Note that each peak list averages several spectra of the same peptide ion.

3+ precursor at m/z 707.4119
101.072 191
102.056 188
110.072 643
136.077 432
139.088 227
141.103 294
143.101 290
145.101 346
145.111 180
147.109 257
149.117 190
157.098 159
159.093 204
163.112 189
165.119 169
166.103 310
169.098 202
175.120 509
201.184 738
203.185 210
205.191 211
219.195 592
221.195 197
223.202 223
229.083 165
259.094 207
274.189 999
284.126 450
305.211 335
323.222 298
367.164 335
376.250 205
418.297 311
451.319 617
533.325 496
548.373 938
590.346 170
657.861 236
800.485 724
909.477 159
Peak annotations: y1 at 451.319 | y2 at 548.373 | b1 at 418.297 | b2 at 533.325 | b3 at 590.346 | b5 at 800.485 | PAD internal at 284.126 | Q immonium at 101.072 | whole tag at 305.211
Proposed peptide: [+304.2054]-LN[+0.9840]GPLPADTLFQPK[+304.2054] 90%
Modified residues: an iTRAQ 8-plex tag on the N-terminus, deamidation on N2 and an iTRAQ 8-plex tag on K14
Formula: C84[13C]14H158N22[15N]2O27
Intensity explained: 31%
Backbone bonds with an ion: 6 of 13
Source protein: 4-hydroxythreonine-4-phosphate dehydrogenase (pdxA, P19624)
Position in protein: 240-253
Organism: Escherichia coli
Order not shown by the fragments: P4-L5, P6-Q12

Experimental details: This one is from Escherichia coli. How were the ions fragmented? By HCD.